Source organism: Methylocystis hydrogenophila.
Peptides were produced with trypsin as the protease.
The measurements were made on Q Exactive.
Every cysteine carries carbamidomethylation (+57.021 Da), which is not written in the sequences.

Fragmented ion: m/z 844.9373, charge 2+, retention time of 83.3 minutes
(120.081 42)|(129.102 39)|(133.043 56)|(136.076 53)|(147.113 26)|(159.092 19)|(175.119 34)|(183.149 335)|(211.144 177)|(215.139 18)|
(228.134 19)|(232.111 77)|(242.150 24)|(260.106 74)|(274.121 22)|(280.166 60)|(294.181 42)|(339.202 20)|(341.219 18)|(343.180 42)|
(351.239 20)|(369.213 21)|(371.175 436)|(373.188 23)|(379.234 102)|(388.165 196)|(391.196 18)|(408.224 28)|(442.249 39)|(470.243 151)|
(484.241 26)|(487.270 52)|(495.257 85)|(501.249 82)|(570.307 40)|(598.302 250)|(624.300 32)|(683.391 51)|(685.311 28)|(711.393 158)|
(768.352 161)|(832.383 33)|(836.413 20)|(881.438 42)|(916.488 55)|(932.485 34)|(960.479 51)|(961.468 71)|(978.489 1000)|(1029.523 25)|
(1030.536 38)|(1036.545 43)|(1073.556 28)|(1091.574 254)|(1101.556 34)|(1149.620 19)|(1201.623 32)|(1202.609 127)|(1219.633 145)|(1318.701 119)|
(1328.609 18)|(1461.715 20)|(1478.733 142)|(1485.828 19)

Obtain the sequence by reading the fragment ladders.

Since the precursor at m/z 844.9373 has charge 2+, its neutral mass is 1687.860 Da.

We read the y series from the C-terminus, starting from water plus a proton (19.018):
y1 147.113: +128.095 = K
y2 294.181: +147.068 = F
y3 408.224: +114.043 = N
y4 495.257: +87.033 = S
y5 624.300: +129.043 = E
y7 768.352: +144.052 = a gap that fits G + S (order open)
y8 881.438: +113.086 = L/I
y9 978.489: +97.051 = P
y10 1091.574: +113.085 = L/I
y11 1219.633: +128.059 = Q
y12 1318.701: +99.068 = V
y13 1478.733: +160.032 = C(+57.02)
End of the y ladder to MH+: 210.13 = a gap that fits L/I + P (order open)

We read the b series from the N-terminus, starting from a proton (1.007):
b2 211.144: +210.137 = a gap that fits L/I + P (order open)
b3 371.175: +160.031 = C(+57.02)
b4 470.243: +99.068 = V
b5 598.302: +128.059 = Q
b6 711.393: +113.091 = L/I

That gives {210.137}CVQLPL{144.052}ESNFK; these steps do not settle the rest. L = Leu or Ile.

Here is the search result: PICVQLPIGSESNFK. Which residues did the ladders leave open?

210.137: PI, 210.137 by calculation
144.052: GS, 144.053 by calculation
Peptide mass: 1687.860 Da (calculated).

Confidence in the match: 99%
Fragment ions: 120.081 = immonium F | 129.102 = y1-H2O | 133.043 = immonium C(cam) | 147.113 = y1 | 183.149 = a2 | 211.144 = b2 | 228.134 = internal-VQ | 232.111 = internal-CV-CO | 242.150 = internal-QL | 260.106 = internal-CV | 274.121 = internal-IC | 294.181 = y2 | 339.202 = internal-QLP | 341.219 = internal-VQL | 343.180 = a3 | 371.175 = b3 | 373.188 = internal-ICV | 388.165 = internal-CVQ | 391.196 = y3-NH3 | 408.224 = y3 | 442.249 = a4 | 470.243 = b4 | 484.241 = internal-PIGSE | 495.257 = y4 | 501.249 = internal-ICVQ | 570.307 = a5 | 598.302 = b5 | 624.300 = y5 | 683.391 = a6 | 711.393 = b6 | 768.352 = y7 | 881.438 = y8 | 960.479 = y9-H2O | 961.468 = y9-NH3 | 978.489 = y9 | 1073.556 = y10-H2O | 1091.574 = y10 | 1201.623 = y11-H2O | 1202.609 = y11-NH3 | 1219.633 = y11 | 1318.701 = y12 | 1461.715 = y13-NH3 | 1478.733 = y13